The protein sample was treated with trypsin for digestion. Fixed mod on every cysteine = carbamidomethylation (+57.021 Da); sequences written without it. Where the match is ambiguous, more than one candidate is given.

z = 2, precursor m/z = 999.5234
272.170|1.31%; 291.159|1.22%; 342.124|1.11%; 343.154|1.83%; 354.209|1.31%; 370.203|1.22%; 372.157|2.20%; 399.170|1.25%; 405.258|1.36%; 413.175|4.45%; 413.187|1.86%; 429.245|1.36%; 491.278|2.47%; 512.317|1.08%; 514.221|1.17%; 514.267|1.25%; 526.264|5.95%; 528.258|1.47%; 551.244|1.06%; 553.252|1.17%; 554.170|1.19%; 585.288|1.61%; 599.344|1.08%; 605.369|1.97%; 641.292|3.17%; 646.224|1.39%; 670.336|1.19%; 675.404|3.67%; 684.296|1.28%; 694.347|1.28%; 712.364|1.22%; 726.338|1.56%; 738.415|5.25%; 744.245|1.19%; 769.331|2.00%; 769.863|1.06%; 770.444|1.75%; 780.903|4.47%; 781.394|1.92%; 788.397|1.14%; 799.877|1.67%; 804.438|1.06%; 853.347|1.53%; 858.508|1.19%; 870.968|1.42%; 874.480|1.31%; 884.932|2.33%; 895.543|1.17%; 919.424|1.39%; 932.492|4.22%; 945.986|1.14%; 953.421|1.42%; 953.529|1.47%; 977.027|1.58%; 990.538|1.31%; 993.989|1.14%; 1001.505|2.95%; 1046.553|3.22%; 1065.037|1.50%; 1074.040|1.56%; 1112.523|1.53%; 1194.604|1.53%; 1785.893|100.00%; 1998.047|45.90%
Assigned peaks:
491.278	y5
526.264	int. PEWL
641.292	int. PEWLD
675.404	y7
738.415	b6
804.438	y8
884.932	y16-NH3^2+
932.492	y9
1046.553	y10
1194.604	b10
1785.893	y16
1998.047	prec
First choice: LVPEWLDVNQEALSGTVK (0.90)
Modified residues: none | Calculated mass: 1997.0470 Da | Share of listed intensity explained: 69% | Backbone bonds with an ion: 7 of 17 | Order taken from the database: L1-V2, P3-L6, D7-V8, A12-L13, S14-K18